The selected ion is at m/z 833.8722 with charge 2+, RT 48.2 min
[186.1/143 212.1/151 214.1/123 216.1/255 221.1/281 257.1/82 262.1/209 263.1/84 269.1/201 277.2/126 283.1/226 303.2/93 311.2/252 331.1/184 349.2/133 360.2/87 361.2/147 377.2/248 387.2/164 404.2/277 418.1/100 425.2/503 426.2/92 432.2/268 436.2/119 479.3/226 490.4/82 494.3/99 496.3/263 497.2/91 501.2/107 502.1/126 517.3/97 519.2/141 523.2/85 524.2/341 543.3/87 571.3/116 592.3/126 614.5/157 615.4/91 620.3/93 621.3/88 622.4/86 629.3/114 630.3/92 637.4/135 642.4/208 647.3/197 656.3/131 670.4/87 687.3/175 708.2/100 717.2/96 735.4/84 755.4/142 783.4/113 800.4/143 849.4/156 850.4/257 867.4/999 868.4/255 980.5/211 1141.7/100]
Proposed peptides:
1. YFNVYLPNGYSQSD	almost certain, 99%
PTMs: none
Formula: C77H103N17O25
Error: -0.8 ppm
Matched intensity: 46%
Cleavages seen: 9 of 13
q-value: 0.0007
Specificity: one end was not made by the enzyme
Assigned peaks: 221.1 = y2, 283.1 = a2, 311.2 = b2, 331.1 = y3-H2O, 349.2 = y3, 418.1 = y4-H2O, 425.2 = b3, 426.2 = b3+i, 436.2 = y4, 496.3 = a4, 524.2 = b4, 656.3 = y6, 670.4 = b5-NH3, 687.3 = b5, 783.4 = b6-NH3, 800.4 = b6, 849.4 = y8-H2O, 850.4 = y8-NH3, 867.4 = y8, 868.4 = y8+i, 980.5 = y9

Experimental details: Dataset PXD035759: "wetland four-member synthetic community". Sample details: organism: Ruminiclostridium cellulolyticum + Desulfovibrio vulgaris + Methanospirillum hungatei + Methanosaeta concilii; strain: H10 + Hildenborough + JF-1 + GP6; material: cells (quad-culture cell pellet); medium: modified VM medium with 10 g/L cellulose. Peptides were produced with trypsin as the protease. The instrument in this experiment was LTQ Orbitrap Elite; ions were fragmented by HCD. Fragments were measured at unit resolution, so match them within 0.5 m/z.